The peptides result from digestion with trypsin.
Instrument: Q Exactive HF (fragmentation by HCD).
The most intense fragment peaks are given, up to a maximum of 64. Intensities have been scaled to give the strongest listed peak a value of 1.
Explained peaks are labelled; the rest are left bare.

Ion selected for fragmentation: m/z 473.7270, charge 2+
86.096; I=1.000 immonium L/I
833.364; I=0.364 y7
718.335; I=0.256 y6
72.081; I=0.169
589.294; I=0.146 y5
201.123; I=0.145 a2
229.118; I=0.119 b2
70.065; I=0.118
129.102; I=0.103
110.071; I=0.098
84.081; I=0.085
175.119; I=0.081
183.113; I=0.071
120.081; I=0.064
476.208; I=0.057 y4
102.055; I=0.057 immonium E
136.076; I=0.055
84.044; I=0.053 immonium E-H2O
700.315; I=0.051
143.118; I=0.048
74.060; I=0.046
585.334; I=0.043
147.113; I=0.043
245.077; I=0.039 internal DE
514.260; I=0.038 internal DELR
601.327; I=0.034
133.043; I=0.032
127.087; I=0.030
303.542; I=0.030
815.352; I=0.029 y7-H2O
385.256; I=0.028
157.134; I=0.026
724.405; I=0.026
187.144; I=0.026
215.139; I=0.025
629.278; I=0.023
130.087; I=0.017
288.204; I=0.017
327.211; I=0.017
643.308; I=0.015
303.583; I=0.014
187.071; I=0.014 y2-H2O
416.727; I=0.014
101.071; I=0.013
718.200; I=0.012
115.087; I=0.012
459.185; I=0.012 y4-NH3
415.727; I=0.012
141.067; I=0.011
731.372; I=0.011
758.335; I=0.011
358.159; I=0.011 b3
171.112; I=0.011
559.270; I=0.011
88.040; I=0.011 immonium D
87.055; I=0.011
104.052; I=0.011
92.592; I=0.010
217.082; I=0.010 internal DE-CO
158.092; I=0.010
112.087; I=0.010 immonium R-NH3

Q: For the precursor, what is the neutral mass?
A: 945.439 Da, from (m/z − 1.00728) × 2.

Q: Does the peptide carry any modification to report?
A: No modification to report.

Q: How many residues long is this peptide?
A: Number of residues: 8.

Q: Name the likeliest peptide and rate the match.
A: LDELRDEG
Confidence: confident

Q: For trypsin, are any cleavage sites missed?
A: 1 in total, after R5.

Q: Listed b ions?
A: b2 and b3.

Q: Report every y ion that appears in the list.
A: y4, y5, y6 and y7.

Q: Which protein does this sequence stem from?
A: Albumin (ALB, P02768), residues 206 to 213.